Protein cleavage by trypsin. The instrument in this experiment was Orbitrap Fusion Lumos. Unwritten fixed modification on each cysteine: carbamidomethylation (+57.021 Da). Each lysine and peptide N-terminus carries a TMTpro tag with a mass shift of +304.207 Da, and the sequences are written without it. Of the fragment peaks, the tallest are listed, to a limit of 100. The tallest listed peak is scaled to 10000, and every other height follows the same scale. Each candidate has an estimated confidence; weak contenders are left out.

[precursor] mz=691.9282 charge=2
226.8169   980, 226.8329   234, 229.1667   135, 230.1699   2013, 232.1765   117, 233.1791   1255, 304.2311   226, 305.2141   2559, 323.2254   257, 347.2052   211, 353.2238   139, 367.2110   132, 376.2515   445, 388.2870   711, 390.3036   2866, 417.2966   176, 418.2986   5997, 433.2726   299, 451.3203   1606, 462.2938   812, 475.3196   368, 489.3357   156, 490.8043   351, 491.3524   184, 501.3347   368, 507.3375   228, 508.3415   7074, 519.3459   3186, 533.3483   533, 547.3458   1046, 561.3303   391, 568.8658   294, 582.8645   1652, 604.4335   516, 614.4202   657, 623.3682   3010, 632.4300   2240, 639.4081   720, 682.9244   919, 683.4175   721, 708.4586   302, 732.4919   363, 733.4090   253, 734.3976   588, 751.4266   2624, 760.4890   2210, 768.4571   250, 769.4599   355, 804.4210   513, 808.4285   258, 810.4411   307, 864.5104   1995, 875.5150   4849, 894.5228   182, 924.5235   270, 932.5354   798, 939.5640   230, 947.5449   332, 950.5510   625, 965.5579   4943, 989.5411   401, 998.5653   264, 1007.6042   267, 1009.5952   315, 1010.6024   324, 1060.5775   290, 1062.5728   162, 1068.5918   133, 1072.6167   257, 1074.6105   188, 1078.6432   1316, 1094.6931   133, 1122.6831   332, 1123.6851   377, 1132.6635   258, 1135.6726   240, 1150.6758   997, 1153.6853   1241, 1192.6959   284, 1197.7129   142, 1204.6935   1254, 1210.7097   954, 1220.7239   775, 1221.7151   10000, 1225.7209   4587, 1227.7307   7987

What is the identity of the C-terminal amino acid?
K = lysine.

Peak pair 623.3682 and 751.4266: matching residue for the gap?
The spacing comes out at 128.0584. That corresponds to glutamine (Q), residue mass 128.0586.

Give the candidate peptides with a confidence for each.
1. ITLQN(+0.98)GK | 99%

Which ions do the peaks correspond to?
305.21 (tag ion); 390.30 (a1); 418.30 (b1); 451.32 (y1); 491.35 (a2); 501.33 (b2-H2O); 508.34 (y2); 519.35 (b2); 604.43 (a3); 614.42 (b3-H2O); 623.37 (y3); 632.43 (b3); 682.92 (prec-H2O++); 683.42 (prec-NH3++); 732.49 (a4); 734.40 (y4-NH3); 751.43 (y4); 760.49 (b4); 864.51 (y5); 875.52 (b5); 932.54 (b6); 947.54 (y6-H2O); 965.56 (y6)